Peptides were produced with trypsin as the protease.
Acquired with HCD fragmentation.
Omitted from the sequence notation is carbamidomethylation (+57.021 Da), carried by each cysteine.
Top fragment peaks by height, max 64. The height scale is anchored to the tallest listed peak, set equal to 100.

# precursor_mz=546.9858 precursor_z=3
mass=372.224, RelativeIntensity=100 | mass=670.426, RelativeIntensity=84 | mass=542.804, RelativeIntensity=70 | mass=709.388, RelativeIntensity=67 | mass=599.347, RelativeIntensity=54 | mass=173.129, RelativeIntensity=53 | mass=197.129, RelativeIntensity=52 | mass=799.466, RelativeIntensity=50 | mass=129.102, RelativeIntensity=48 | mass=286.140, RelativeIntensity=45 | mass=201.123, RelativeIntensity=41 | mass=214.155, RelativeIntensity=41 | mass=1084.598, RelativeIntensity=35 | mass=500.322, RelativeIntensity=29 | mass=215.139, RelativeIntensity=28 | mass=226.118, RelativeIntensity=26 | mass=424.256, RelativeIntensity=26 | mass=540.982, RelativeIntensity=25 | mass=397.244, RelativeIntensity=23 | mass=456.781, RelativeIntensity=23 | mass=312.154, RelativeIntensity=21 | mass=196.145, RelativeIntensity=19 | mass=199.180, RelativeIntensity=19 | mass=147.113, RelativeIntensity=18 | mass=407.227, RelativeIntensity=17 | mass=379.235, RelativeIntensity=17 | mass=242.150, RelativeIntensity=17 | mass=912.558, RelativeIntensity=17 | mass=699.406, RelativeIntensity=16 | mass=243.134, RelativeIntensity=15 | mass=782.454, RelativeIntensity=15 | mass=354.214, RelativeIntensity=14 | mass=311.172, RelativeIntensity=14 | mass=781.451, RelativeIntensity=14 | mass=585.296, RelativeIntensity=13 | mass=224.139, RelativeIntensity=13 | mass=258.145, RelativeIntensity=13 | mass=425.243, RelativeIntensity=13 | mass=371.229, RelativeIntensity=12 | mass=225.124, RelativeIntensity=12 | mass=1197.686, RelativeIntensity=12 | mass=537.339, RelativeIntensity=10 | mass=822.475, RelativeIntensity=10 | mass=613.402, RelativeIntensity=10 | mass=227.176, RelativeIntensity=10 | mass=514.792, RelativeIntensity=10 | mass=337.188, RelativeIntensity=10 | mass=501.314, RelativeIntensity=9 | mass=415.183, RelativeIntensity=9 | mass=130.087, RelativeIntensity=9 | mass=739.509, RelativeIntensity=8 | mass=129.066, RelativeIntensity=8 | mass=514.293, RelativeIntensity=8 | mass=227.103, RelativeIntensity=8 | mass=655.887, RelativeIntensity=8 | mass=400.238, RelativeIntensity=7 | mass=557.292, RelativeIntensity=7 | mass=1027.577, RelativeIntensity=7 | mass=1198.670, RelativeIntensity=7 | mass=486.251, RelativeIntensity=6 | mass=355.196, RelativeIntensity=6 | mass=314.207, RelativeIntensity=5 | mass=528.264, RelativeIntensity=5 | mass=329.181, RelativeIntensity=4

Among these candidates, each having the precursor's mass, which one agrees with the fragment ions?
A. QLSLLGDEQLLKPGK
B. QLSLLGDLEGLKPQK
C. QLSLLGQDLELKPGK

B, peptide QLSLLGDLEGLKPQK. A count of matched b and y ions gives 13 for A, 19 for B and 11 for C.

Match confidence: 99%
Peaks accounted for:
m/z 147.113: y1
m/z 372.224: y3
m/z 500.322: y4
m/z 613.402: y5
m/z 670.426: y6
m/z 799.466: y7
m/z 400.238: y7^2
m/z 912.558: y8
m/z 456.781: y8^2
m/z 1027.577: y9
m/z 514.293: y9^2
m/z 1084.598: y10
m/z 542.804: y10^2
m/z 1197.686: y11
m/z 599.347: y11^2
m/z 655.887: y12^2
m/z 699.406: y13^2
m/z 242.150: b2
m/z 329.181: b3
m/z 129.102: y1-H2O
m/z 130.087: y1-NH3
m/z 258.145: y2-NH3
m/z 354.214: y3-H2O
m/z 355.196: y3-NH3
m/z 781.451: y7-H2O
m/z 224.139: b2-H2O
m/z 225.124: b2-NH3
m/z 311.172: b3-H2O
m/z 312.154: b3-NH3
m/z 424.256: b4-H2O
m/z 425.243: b4-NH3
m/z 537.339: b5-H2O
m/z 709.388: b7-H2O
m/z 822.475: b8-H2O
m/z 214.155: a2
m/z 540.982: parent-H2O^3
m/z 173.129: int(LS-CO)
m/z 199.180: int(LL-CO)
m/z 201.123: int(LS)
m/z 215.139: int(LE-CO)
m/z 226.118: int(PQ)
m/z 227.176: int(LL)
m/z 243.134: int(LE)
m/z 286.140: int(LGD)
m/z 314.207: int(LSL)
m/z 371.229: int(SLLG)
m/z 415.183: int(GDLE)
m/z 514.792: y9^2 iso1